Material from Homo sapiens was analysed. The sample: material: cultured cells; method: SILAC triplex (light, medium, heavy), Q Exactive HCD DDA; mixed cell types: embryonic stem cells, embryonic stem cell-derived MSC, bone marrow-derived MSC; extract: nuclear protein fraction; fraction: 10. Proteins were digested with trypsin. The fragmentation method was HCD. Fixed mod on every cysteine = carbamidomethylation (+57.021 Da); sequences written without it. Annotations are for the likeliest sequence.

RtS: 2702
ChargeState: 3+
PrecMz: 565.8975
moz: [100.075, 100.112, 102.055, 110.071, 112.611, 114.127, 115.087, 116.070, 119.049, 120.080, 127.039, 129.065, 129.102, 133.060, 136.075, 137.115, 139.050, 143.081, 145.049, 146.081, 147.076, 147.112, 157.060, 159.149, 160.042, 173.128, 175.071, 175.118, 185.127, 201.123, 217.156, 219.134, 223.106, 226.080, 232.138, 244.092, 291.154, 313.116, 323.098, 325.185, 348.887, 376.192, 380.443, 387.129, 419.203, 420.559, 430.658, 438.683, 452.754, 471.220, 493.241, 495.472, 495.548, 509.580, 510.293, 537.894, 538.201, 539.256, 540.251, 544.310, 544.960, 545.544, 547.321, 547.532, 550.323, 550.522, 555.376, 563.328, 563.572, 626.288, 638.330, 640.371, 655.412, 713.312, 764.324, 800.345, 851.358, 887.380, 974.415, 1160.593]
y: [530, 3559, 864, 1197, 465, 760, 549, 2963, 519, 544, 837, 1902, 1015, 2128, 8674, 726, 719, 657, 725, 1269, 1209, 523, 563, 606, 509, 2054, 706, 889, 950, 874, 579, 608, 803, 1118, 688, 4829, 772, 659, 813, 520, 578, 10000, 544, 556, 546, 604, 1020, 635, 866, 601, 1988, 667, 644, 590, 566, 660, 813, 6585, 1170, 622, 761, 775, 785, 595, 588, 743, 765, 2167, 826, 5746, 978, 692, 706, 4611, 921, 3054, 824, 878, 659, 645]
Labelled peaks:
175.118 y1 +R
232.138 y2 +G
376.192 y4 +GS
539.256 y5 +Y
626.288 y6 +S
713.312 y7 +S
800.345 y8 +S
887.380 y9 +S
974.415 y10 +S
244.092 b2 +N[Deamidated]Q
226.080 b2-H2O
147.076 int SS-CO
157.060 int SS-H2O
175.071 int SS
136.075 immonium Y
Suggested sequence: N[Deamidated]QGGYGGSSSSSSYGSGR
How sure: leaning
Other possibilities: NQ[Deamidated]GGYGGSSSSSSYGSGR (doubtful)
Too few site-determining ions to place the modification firmly.